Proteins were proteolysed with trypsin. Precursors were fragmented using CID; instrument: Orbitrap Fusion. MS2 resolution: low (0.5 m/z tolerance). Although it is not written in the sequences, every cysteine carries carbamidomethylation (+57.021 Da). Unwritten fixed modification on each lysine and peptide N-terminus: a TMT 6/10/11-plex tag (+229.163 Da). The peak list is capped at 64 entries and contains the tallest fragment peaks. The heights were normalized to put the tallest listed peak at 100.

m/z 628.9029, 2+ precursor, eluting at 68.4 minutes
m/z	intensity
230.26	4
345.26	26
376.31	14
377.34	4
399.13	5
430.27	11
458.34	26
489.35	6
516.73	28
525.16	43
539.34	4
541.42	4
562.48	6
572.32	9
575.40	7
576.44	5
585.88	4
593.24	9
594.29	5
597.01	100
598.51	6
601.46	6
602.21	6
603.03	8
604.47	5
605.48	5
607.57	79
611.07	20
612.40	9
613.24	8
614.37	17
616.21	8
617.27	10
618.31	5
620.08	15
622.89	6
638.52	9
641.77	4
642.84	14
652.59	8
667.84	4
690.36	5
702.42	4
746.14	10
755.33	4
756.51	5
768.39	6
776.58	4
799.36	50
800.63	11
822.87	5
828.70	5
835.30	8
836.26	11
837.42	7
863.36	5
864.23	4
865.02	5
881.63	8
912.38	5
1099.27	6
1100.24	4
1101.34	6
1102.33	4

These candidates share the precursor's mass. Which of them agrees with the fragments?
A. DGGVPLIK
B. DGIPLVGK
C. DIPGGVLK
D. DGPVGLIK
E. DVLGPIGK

C. In terms of matched b and y ions, the counts are 7 for A, 5 for B, 10 for C, 8 for D and 5 for E.

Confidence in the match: almost certain
Assigned peaks:
376.31	y1
489.35	y2
702.42	y5
799.36	y6
345.26	b1
458.34	b2
612.40	b4
768.39	b6
881.63	b7
430.27	a2
620.08	precursor-18(2+)
377.34	y1 M+1